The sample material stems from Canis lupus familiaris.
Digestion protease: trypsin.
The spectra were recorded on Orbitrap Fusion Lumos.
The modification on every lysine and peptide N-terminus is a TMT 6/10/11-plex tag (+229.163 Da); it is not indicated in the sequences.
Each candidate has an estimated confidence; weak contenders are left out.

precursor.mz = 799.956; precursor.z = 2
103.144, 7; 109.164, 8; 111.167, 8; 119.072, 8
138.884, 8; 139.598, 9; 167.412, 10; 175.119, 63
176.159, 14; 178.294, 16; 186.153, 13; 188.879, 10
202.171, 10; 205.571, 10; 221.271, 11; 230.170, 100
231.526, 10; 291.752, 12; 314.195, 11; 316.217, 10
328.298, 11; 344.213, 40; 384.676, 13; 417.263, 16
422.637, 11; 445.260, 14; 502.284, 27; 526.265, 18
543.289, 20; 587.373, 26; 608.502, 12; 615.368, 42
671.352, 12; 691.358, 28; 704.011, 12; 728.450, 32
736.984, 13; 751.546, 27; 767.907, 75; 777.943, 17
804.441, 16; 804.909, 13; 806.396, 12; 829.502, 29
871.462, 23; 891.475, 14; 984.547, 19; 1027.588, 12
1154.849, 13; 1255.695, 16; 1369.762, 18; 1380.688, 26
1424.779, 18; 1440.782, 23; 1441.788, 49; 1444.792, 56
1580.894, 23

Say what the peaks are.
175.119 [y1 +R], 543.289 [y5], 671.352 [y6 +Q], 871.462 [y8 +TV], 984.547 [y9 +I], 1255.695 [y12 +TGL], 344.213 [b1 +N], 445.260 [b2 +T], 502.284 [b3 +G], 615.368 [b4 +L], 728.450 [b5 +I], 829.502 [b6 +T], 1424.779 [b12], 526.265 [y5-NH3], 316.217 [a1], 417.263 [a2], 587.373 [a4], 230.170 [cleaved tag]

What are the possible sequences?
NTGLITVQGPVDR, 99%